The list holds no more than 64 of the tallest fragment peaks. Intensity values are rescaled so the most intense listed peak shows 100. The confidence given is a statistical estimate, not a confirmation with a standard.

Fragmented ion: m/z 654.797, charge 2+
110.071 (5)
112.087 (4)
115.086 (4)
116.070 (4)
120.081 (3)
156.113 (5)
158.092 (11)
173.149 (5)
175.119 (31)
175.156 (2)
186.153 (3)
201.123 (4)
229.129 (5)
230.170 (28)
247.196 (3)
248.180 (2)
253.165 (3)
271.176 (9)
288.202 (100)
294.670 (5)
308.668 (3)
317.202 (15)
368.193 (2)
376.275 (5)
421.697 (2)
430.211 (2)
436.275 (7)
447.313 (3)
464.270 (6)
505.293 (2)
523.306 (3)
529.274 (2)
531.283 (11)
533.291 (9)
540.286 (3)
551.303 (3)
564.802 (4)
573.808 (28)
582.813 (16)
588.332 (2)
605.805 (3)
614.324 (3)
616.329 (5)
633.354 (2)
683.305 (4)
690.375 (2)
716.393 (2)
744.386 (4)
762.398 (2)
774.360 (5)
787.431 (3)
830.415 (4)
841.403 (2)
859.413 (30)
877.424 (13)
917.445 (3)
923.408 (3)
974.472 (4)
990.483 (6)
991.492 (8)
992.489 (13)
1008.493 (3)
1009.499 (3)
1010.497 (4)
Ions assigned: immonium R-NH3 = 112.087, immonium F = 120.081, y1-NH3 = 158.092, y1 = 175.119, intact tag = 230.170, y2-NH3 = 271.176, y2 = 288.202, b1 = 317.202, a2 = 436.275, b2 = 464.270, y4 = 531.283, b3-H3PO4 = 533.291, parent-H3PO4(2+) = 605.805, y5-CH4SO = 614.324, b6-H3PO4 = 923.408
Candidates, best first:
1) [TMT6plex]-SFS[Phospho]M[Oxidation]QDLR, probability 0.99
Chemical formula: C49[13C]4H87N13[15N]O20PS
Calculated mass: 1307.5784 Da
Matched intensity: 49%
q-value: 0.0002
Residues the ladder does not order: S3-M4, Q5-D6

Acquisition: Taxonomy: Homo sapiens. Experimental condition: strain: HuCCT1; material: biliary tract cancer cells; extract: IMAC phosphopeptide enrichment. The digest was prepared with trypsin. Which instrument? Q Exactive.